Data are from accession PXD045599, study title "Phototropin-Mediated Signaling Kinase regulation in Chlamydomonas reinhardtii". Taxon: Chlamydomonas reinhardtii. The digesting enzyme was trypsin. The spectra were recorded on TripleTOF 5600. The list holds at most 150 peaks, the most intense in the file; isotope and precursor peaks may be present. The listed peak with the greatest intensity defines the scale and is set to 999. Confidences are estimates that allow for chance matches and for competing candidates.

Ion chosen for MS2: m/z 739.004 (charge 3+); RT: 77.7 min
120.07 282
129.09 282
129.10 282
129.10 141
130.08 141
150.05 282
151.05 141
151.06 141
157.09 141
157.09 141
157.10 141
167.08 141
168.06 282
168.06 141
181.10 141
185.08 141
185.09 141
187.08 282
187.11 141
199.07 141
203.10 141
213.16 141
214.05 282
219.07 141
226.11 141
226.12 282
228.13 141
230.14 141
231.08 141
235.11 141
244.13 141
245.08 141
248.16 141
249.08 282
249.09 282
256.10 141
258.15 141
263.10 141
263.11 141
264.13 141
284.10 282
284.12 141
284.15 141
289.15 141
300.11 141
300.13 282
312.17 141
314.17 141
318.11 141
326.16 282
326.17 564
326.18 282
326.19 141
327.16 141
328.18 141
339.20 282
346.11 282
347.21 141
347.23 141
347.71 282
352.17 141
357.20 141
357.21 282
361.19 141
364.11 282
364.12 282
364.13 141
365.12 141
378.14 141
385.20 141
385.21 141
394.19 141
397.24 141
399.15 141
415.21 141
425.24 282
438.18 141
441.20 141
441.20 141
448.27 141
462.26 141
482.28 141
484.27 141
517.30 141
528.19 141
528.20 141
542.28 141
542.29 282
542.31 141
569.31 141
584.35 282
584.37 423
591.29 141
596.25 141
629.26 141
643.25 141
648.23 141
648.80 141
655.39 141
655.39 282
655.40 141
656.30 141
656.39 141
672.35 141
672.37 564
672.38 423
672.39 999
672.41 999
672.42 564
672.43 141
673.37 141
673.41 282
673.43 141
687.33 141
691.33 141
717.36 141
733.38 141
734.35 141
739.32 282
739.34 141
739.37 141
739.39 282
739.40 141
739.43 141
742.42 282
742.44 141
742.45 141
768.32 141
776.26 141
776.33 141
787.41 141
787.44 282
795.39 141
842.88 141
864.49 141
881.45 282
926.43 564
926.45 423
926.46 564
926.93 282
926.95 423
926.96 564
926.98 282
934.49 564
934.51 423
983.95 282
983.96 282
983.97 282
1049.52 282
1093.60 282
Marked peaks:
231.08	b2-H2O
248.16	y2
249.09	b2
328.18	y6-NH3++
346.11	b3-H2O
347.23	y3
364.11	b3
385.21	y7-H2O++
462.26	y4
656.30	y17+++
672.39	y6
787.41	y7
926.43	y16++
934.49	y8
983.95	y17++
1049.52	y9
Proposed peptide: TM[Oxidation]DPADEDKFDFDPLDVTK, 75%
Precursor neutral mass: 2213.990 Da